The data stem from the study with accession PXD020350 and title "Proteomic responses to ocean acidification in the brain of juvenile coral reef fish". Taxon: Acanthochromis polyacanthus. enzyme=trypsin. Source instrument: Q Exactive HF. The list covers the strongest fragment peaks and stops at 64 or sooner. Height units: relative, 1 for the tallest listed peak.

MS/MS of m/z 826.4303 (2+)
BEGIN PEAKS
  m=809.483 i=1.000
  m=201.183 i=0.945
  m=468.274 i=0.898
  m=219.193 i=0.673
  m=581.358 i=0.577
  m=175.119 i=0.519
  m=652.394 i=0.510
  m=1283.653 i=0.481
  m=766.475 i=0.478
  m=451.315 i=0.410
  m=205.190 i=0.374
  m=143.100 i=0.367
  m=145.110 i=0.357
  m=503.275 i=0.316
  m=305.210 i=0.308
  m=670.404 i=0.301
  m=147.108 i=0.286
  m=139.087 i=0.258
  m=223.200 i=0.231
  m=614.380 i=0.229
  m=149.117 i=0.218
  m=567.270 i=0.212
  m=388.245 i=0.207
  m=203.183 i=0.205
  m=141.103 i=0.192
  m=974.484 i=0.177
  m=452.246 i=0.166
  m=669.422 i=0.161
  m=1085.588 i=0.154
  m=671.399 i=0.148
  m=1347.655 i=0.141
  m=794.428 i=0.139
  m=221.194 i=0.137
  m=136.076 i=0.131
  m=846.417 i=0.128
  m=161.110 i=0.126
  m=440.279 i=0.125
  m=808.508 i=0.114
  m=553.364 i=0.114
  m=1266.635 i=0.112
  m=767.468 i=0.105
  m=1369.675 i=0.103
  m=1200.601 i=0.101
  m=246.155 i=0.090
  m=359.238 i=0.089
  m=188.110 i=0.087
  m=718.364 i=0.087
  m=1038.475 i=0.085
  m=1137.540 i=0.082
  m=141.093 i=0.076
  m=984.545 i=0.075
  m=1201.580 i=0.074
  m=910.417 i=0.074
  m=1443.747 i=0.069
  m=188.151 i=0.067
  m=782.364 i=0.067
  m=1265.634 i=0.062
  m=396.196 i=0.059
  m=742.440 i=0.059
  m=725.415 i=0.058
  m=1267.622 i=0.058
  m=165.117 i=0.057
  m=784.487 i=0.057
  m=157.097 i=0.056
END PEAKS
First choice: [iTRAQ8plex]-M[Oxidation]DTNQQYK[iTRAQ8plex]
Posterior probability: 90%
PTMs: an iTRAQ 8-plex tag on the N-terminus, oxidation on M1 and an iTRAQ 8-plex tag on K8 | Formula: C56[13C]14H114N18[15N]2O23S | Cleavages seen: 7 of 7 | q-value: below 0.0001 | Protein match: Cytochrome c oxidase subunit NDUFA4 (A0A3Q1FLI6) | Protein positions: 60-67 | Taxon: Acanthochromis polyacanthus | Measured neutral mass: 1650.846 Da
Peaks accounted for: 136.076 [imm. Y] | 305.210 [tag ion] | 451.315 [y1] | 452.246 [b1] | 503.275 [b2-CH4SO] | 567.270 [b2] | 614.380 [y2] | 718.364 [b4-CH4SO] | 725.415 [y3-NH3] | 742.440 [y3] | 782.364 [b4] | 794.428 [precursor-CH4SO++] | 846.417 [b5-CH4SO] | 910.417 [b5] | 974.484 [b6-CH4SO] | 984.545 [y5] | 1038.475 [b6] | 1085.588 [y6] | 1137.540 [b7-CH4SO] | 1200.601 [y7]